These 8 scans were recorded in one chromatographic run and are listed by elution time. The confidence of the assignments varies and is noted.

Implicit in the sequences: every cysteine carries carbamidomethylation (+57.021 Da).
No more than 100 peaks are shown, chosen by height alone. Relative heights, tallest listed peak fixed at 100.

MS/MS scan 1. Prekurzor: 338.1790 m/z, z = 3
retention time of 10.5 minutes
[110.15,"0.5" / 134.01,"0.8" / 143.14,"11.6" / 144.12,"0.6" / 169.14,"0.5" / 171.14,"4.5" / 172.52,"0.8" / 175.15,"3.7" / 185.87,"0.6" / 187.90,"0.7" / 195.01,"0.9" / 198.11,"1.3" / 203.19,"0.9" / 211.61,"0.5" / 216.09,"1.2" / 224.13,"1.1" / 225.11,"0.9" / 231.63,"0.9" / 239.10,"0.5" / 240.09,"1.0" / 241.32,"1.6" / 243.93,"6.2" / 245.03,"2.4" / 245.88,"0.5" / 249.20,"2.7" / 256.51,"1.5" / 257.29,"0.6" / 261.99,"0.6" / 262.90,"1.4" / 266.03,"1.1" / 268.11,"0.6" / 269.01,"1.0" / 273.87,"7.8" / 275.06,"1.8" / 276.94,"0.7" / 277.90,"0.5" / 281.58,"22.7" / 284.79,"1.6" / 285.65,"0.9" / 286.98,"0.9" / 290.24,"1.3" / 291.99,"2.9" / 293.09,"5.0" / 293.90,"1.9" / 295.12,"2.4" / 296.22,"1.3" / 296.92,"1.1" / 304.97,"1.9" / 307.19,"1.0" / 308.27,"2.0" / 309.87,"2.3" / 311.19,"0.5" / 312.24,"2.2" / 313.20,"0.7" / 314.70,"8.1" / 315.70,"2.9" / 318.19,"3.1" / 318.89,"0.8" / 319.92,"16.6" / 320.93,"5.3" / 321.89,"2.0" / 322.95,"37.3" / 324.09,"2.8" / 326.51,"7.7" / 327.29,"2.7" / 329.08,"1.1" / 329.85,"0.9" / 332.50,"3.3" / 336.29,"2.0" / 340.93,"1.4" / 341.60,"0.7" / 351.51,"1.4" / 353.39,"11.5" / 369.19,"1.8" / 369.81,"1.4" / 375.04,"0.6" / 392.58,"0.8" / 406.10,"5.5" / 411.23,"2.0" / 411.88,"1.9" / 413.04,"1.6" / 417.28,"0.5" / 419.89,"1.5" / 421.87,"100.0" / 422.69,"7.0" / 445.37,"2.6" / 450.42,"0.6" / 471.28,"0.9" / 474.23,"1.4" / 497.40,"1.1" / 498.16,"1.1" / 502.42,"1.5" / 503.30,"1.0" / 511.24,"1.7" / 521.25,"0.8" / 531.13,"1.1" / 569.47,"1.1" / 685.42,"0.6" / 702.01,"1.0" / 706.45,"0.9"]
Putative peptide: unknown
Neutral mass: 1011.515 Da

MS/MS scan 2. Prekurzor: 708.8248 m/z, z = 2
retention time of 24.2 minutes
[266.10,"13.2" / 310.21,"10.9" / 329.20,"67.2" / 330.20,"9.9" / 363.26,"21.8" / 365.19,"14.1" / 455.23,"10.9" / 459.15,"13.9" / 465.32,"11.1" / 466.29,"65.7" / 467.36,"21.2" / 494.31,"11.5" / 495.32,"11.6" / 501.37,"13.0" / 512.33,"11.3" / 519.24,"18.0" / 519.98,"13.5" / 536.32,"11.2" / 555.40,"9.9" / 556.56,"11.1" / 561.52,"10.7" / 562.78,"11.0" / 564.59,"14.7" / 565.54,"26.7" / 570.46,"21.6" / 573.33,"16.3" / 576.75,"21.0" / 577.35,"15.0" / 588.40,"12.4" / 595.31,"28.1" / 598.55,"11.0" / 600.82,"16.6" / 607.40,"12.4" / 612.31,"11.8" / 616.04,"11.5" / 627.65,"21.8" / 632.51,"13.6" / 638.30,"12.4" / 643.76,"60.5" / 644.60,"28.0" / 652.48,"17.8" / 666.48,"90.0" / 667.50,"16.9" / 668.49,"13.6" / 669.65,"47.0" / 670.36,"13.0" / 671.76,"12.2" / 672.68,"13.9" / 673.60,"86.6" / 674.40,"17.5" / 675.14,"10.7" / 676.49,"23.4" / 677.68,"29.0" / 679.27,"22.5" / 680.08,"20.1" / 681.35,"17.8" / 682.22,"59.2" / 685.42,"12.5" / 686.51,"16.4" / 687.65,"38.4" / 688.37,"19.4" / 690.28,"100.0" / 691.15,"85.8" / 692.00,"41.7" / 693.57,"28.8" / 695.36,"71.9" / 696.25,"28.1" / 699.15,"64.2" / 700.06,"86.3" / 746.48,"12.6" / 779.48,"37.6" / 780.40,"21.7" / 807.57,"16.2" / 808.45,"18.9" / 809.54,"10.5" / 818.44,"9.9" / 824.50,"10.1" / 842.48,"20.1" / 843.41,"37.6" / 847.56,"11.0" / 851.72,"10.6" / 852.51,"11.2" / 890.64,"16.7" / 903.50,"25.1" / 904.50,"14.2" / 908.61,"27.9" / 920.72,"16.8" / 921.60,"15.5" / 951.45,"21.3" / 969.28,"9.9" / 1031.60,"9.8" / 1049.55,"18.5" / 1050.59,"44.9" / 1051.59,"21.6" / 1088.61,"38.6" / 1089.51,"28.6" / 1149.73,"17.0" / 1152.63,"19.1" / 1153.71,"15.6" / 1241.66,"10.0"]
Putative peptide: unidentified
Neutral mass: 1415.635 Da

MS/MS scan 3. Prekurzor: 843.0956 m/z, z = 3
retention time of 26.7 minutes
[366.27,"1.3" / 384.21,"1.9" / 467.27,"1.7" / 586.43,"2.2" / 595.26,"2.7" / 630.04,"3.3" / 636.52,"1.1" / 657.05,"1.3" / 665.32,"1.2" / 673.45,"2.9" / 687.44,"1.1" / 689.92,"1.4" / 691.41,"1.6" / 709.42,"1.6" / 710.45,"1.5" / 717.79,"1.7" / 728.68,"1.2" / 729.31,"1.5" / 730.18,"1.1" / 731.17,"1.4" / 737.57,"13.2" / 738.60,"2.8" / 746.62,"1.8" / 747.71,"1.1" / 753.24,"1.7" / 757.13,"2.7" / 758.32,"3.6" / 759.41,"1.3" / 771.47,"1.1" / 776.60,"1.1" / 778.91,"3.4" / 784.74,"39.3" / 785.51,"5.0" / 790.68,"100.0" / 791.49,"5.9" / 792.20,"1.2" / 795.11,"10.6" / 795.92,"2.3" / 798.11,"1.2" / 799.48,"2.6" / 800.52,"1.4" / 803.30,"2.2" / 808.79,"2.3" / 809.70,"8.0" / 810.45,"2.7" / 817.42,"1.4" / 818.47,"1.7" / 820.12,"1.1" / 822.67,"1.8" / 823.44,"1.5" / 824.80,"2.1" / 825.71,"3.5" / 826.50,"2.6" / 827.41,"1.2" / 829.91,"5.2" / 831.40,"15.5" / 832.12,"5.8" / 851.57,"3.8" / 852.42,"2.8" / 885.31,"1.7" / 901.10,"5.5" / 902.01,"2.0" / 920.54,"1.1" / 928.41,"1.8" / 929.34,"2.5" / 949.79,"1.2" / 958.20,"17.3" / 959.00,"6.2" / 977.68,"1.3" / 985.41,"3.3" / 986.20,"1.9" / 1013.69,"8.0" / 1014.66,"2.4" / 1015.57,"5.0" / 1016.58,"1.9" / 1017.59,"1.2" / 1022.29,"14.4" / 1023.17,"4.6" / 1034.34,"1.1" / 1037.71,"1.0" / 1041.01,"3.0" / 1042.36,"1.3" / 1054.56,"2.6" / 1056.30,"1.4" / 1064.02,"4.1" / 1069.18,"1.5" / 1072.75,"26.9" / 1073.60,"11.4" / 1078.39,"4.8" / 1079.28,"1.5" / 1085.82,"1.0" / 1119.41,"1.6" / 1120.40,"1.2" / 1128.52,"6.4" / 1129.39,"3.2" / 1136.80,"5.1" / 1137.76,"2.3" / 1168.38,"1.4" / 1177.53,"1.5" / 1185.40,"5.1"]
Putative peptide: TGPQTQNVLDQSSRPGPVTYPER
P(correct): 99%
Cleavages seen: 12 of 22; Protein's organism: Mycobacterium tuberculosis; Neutral mass: 2526.265 Da; Order not shown by the fragments: T1-G2, S13-R14, P15-R23
Peak assignments:
- y9, 1015.57
- y11++, 630.04
- y12++, 673.45
- y13++, 737.57
- y14++, 795.11
- y15++, 851.57
- y16++, 901.10
- y17++, 958.20
- y18++, 1022.29
- y19++, 1072.75
- y20++, 1136.80
- y21+++, 790.68
- b10, 1054.56
- y21-H2O+++, 784.74
- y9 isotope, 1016.58

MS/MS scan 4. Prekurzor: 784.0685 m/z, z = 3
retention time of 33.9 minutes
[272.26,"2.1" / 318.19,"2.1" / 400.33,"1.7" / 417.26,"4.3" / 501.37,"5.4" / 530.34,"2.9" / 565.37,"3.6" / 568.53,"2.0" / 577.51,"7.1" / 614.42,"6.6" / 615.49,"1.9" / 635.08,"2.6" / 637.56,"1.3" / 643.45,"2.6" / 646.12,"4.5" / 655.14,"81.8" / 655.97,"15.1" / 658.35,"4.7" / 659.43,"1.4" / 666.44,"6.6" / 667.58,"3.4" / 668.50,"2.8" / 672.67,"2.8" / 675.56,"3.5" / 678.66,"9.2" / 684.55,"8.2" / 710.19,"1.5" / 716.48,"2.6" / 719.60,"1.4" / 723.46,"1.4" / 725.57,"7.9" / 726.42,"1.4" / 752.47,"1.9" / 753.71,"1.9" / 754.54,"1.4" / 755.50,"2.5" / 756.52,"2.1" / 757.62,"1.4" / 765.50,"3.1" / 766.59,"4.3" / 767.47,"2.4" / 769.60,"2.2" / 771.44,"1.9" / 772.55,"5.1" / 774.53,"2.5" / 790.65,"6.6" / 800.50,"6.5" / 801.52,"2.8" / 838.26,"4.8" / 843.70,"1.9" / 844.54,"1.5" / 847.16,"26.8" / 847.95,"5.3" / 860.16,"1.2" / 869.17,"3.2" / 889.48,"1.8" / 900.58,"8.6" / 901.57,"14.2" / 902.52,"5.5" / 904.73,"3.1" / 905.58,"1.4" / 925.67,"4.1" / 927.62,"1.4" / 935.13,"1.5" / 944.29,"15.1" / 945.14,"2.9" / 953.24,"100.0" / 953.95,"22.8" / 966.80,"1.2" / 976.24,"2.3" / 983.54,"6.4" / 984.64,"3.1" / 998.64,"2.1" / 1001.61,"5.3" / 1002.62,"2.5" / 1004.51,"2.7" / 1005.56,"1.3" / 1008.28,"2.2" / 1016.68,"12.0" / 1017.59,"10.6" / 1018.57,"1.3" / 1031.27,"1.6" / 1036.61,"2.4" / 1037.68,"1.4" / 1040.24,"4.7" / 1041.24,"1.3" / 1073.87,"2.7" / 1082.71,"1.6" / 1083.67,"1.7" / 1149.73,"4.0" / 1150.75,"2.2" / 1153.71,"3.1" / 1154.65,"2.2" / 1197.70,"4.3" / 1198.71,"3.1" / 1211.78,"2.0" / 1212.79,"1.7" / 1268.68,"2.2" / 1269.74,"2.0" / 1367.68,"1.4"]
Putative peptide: GFLKPDLPDVDHDTWLTQPR
P(correct): 99%
Cleavages seen: 15 of 19; Neutral mass: 2349.184 Da; Order not shown by the fragments: G1-L3, P8-D9, P19-R20
Peak assignments:
- y2, 272.26
- y4, 501.37
- y5, 614.42
- y6, 800.50
- y7, 901.57
- y8, 1016.68
- y9, 1153.71
- y10, 1268.68
- y11, 1367.68
- y11++, 684.55
- y13++, 790.65
- y14++, 847.16
- y15++, 904.73
- y16++, 953.24
- y17+++, 678.66
- b3, 318.19
- b6, 658.35
- b9, 983.54
- b11, 1197.70
- b13++, 725.57
- b15++, 869.17
- b16++, 925.67
- b17++, 976.24
- b18++, 1040.24
- y8-H2O, 998.64
- y16-H2O++, 944.29
- y5 isotope, 615.49
- b6 isotope, 659.43
- y6 isotope, 801.52
- y7 isotope, 902.52
- b9 isotope, 984.64
- y9 isotope, 1154.65
- b11 isotope, 1198.71
- y10 isotope, 1269.74

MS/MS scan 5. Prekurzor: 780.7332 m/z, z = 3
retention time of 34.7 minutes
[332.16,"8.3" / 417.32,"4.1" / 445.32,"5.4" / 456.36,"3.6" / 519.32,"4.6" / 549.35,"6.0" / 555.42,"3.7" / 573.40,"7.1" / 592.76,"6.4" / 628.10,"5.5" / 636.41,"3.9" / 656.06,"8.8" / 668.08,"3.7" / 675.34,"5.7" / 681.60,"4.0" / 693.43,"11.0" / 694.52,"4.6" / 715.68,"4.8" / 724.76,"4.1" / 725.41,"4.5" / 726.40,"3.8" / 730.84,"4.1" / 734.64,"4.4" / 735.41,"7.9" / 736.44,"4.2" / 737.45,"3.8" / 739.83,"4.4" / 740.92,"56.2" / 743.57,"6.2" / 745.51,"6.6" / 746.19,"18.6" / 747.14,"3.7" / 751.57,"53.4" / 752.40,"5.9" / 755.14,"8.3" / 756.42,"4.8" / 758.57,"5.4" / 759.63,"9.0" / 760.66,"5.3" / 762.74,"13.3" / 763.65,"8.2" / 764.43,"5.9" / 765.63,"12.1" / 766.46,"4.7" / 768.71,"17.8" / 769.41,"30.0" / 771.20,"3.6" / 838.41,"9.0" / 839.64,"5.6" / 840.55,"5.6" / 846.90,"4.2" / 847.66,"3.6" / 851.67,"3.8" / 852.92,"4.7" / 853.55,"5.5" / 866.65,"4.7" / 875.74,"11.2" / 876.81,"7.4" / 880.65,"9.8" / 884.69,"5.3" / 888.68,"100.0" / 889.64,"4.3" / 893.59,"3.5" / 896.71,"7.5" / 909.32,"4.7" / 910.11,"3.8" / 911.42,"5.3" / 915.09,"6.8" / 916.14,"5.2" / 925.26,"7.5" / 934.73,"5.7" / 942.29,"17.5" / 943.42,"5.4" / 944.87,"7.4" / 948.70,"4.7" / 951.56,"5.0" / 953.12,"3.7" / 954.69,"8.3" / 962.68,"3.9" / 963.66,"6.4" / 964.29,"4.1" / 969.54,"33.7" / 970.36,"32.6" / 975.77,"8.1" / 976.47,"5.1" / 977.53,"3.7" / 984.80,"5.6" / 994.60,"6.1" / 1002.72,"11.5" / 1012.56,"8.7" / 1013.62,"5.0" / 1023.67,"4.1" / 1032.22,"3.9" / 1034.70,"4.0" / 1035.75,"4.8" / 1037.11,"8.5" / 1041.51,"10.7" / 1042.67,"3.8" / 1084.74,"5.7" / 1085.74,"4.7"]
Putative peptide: TGTLTVGQLAVSTVTM[Oxidation]AGSGTSER
P(correct): 95%
Cleavages seen: 7 of 23; Protein's organism: Mycobacterium tuberculosis; Neutral mass: 2339.178 Da; Order not shown by the fragments: T1-V6, G7-V11, S12-V14, M16-A17, G20-R24
Peak assignments:
- y5, 549.35
- y6, 636.41
- y7, 693.43
- y9, 911.42
- y10, 1012.56
- b6, 573.40
- b11, 1041.51
- b14-H2O++, 656.06
- b21++ or y20-H2O++, 975.77
- y7 isotope, 694.52
- y10 isotope, 1013.62
- b11 isotope, 1042.67

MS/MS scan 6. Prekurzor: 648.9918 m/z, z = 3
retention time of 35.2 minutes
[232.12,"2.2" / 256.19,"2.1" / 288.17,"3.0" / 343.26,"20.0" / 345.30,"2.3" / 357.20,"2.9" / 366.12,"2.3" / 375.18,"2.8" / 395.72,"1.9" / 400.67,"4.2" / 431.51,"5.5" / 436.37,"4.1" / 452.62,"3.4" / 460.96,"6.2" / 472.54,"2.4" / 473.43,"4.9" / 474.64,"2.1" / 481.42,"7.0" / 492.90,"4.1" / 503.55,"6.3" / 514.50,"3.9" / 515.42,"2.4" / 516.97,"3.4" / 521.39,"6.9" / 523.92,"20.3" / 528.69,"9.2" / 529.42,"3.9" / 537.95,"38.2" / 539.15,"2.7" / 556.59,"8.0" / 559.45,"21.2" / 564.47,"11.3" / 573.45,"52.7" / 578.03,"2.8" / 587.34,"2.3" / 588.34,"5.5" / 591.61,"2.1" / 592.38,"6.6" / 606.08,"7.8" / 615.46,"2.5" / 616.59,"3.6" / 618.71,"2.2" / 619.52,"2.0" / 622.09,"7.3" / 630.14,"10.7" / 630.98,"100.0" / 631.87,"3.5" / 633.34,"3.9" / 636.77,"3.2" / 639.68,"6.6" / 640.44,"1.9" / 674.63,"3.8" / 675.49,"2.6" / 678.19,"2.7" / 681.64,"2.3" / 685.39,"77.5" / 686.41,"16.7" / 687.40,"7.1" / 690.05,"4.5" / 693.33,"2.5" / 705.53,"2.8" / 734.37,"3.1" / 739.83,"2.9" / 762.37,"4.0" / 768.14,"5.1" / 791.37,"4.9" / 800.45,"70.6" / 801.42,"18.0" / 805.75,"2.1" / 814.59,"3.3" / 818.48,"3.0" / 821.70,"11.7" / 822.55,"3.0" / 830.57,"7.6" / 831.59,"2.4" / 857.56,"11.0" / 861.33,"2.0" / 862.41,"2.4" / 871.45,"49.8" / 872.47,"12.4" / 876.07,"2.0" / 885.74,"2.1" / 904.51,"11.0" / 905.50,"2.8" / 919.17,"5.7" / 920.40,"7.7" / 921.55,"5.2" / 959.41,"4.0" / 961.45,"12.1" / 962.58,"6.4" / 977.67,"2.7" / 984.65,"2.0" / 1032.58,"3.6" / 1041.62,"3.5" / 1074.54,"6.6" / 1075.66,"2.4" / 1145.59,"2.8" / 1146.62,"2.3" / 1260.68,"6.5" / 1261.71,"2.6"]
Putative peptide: WRDEFGLGLADPDQLGR
P(correct): 99%
Cleavages seen: 12 of 16; Protein's organism: Mycobacterium tuberculosis; Neutral mass: 1943.954 Da; Order not shown by the fragments: W1-R2, D3-E4, D13-Q14, G16-R17
Peak assignments:
- y2, 232.12
- y3, 345.30
- y5, 588.34
- y6, 685.39
- y7, 800.45
- y8, 871.45
- y8++, 436.37
- y9, 984.65
- y9++, 492.90
- y10, 1041.62
- y10++, 521.39
- b2, 343.26
- b4, 587.34
- b5, 734.37
- b6, 791.37
- b7, 904.51
- b8, 961.45
- b9, 1074.54
- b9++, 537.95
- b10, 1145.59
- b10++, 573.45
- b11, 1260.68
- b11++, 630.98
- b15++, 857.56
- b9-H2O++, 528.69
- b10-H2O++, 564.47
- y6 isotope, 686.41
- y7 isotope, 801.42
- y8 isotope, 872.47
- b7 isotope, 905.50
- b8 isotope, 962.58
- b9 isotope, 1075.66
- b10 isotope, 1146.62
- b11 isotope, 1261.71

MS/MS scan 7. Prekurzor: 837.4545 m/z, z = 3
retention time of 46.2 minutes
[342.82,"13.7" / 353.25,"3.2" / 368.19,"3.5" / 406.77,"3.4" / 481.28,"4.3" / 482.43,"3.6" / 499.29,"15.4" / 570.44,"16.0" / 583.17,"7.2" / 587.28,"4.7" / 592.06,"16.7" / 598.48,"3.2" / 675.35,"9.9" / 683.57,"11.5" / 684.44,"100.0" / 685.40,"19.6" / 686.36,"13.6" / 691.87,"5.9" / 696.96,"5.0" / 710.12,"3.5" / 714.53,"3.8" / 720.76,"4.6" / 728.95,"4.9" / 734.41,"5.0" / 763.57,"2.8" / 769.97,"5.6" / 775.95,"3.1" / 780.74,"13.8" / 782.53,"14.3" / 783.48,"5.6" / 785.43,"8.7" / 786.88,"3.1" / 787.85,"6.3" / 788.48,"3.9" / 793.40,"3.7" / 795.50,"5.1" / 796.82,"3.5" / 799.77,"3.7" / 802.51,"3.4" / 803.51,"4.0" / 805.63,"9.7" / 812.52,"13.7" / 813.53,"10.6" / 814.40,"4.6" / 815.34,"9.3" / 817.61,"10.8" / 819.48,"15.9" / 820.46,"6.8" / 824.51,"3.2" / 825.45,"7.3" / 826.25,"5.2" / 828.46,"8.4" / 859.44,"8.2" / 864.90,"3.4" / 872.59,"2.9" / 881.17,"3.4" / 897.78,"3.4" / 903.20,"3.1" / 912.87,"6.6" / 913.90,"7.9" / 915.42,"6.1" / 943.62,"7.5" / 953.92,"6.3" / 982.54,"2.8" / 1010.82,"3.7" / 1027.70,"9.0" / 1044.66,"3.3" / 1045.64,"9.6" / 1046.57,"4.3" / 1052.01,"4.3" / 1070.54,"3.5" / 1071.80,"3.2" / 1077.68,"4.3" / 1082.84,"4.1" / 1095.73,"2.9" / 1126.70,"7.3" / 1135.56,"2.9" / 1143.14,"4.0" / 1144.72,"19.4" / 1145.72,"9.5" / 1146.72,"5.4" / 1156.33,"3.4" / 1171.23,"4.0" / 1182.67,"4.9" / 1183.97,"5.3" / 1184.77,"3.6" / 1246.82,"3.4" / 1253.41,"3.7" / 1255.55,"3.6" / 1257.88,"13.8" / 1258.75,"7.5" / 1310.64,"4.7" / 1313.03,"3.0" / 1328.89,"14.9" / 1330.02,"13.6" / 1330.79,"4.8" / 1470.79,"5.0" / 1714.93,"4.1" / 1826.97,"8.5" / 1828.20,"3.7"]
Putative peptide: VGSIFDIVDVVLAPTTAQPPPM[Oxidation]AR
P(correct): 90%
Cleavages seen: 7 of 23; Protein's organism: Mycobacterium tuberculosis; Neutral mass: 2509.342 Da; Order not shown by the fragments: V1-I4, F5-V10, P14-A17, P19-R24
Peak assignments:
- y6, 684.44
- y6++, 342.82
- y7, 812.52
- y7++, 406.77
- y11, 1182.67
- y11++, 592.06
- y20++, 1077.68
- b10, 1045.64
- b11, 1144.72
- b12, 1257.88
- b13, 1328.89
- b18, 1826.97
- y5-NH3, 570.44
- y7-NH3, 795.50
- b7-H2O, 714.53
- b10-H2O, 1027.70
- b11-H2O, 1126.70
- b16-H2O++, 805.63
- a8, 803.51
- y6 isotope, 685.40
- b10 isotope, 1046.57
- b11 isotope, 1145.72
- b12 isotope, 1258.75
- b13 isotope, 1330.02

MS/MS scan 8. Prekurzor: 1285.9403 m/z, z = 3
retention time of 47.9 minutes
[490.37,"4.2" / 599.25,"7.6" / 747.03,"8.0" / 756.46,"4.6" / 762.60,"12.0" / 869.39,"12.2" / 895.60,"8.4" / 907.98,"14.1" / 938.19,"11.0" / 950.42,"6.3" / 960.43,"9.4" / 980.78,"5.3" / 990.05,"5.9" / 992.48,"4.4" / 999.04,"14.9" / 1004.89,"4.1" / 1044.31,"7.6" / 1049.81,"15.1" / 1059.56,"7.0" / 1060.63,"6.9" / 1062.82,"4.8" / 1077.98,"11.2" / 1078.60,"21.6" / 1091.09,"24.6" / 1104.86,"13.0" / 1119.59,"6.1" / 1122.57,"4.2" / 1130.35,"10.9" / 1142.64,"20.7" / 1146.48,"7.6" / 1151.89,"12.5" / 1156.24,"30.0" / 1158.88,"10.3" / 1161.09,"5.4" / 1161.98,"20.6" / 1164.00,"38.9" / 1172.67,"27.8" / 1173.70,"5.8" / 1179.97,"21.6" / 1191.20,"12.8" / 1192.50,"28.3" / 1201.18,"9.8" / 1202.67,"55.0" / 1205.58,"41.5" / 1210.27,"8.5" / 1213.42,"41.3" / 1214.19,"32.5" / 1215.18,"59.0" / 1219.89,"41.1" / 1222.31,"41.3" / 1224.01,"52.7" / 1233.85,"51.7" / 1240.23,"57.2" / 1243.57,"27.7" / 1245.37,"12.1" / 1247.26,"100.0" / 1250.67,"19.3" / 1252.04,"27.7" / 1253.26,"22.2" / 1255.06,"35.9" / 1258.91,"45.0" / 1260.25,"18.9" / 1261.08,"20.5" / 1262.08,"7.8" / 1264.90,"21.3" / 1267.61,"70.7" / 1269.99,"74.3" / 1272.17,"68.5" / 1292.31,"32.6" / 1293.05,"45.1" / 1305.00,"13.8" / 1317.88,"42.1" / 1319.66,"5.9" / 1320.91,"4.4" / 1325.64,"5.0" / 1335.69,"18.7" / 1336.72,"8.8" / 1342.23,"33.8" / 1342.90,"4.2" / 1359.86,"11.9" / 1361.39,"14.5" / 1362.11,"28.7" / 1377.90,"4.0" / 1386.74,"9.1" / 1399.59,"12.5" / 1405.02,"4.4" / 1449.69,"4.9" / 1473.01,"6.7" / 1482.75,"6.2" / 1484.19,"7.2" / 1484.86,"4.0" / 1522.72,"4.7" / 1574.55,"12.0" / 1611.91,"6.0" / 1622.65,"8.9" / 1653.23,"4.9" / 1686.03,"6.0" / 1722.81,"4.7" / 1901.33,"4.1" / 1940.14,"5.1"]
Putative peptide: none found
Neutral mass: 3854.799 Da

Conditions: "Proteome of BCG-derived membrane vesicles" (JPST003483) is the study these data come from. Organism of origin: Mycobacterium tuberculosis variant bovis BCG. The proteomes of membrane vesicles (extracellular vesicles) from Mycobacterium bovis BCG were compared between two culture conditions: static culture in Sauton's medium, used for vaccine production, and planktonic culture in Mueller-Hinton II broth. Two samples came from each condition. Proteins were cut into peptides with trypsin. The data come from LTQ Orbitrap Velos Pro. Fragments were measured at unit resolution, so match them within 0.5 m/z.